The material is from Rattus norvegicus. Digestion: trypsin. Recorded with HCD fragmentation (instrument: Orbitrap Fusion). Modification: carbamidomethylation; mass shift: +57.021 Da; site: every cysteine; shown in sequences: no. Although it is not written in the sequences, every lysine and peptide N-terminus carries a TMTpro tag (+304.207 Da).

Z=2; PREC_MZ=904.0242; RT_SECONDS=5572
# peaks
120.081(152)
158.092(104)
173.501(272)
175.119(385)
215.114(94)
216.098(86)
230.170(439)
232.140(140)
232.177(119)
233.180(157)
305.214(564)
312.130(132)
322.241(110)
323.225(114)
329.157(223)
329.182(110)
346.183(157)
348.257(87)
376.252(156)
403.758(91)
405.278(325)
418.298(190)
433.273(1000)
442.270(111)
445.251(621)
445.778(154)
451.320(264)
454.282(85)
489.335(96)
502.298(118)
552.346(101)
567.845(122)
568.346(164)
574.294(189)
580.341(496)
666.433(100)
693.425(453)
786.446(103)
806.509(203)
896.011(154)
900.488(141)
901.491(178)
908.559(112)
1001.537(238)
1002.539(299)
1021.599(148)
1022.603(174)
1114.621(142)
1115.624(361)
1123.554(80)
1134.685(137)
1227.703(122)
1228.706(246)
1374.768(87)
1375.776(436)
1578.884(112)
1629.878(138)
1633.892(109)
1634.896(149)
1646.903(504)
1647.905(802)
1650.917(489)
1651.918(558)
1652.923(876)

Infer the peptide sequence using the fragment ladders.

Since the precursor at m/z 904.0242 has charge 2+, its neutral mass is 1806.034 Da.

y-ion ladder, read starting at the C-terminus, from H2O plus a proton (19.018):
y1 175.119: +156.101 = R
y2 232.140: +57.021 = G
y3 346.183: +114.043 = N
y4 445.251: +99.068 = V
y5 574.294: +129.043 = E
y7 786.446: +212.152 = perhaps L/I + V (order unknown)
y8 900.488: +114.042 = N
y9 1001.537: +101.049 = T
y10 1114.621: +113.084 = L/I
y11 1227.703: +113.082 = L/I
y12 1374.768: +147.065 = F
MH+ exceeds the last y ion by 432.27, corresponding to Q with the terminal +304.21

b fragments, read from the N-terminus, starting with one proton (1.007):
b1 433.273: +432.266 = Q with the terminal +304.21
b2 580.341: +147.068 = F
b3 693.425: +113.084 = L/I
b4 806.509: +113.084 = L/I
b6 1021.599: +215.090 = perhaps N + T, or Q + S (order unknown)
b7 1134.685: +113.086 = L/I

b 1134.685 plus y 574.294 differs from the neutral mass plus two protons by 99.07 = V

Calculated mass 1806.032 Da; matched peptide QFLLTNLVEVNGR. Caveat: nothing in these steps tells L from I.

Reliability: firm, 99%
Interpreted peaks:
  120.081 imm. F
  158.092 y1-NH3
  175.119 y1
  215.114 y2-NH3
  232.140 y2
  305.214 intact tag
  329.157 y3-NH3
  329.182 internal LTN
  346.183 y3
  405.278 a1
  433.273 b1
  445.251 y4
  552.346 a2
  574.294 y5
  580.341 b2
  693.425 b3
  786.446 y7
  806.509 b4
  900.488 y8
  1001.537 y9
  1002.539 y9 iso1
  1021.599 b6
  1022.603 b6 iso1
  1114.621 y10
  1134.685 b7
  1227.703 y11
  1374.768 y12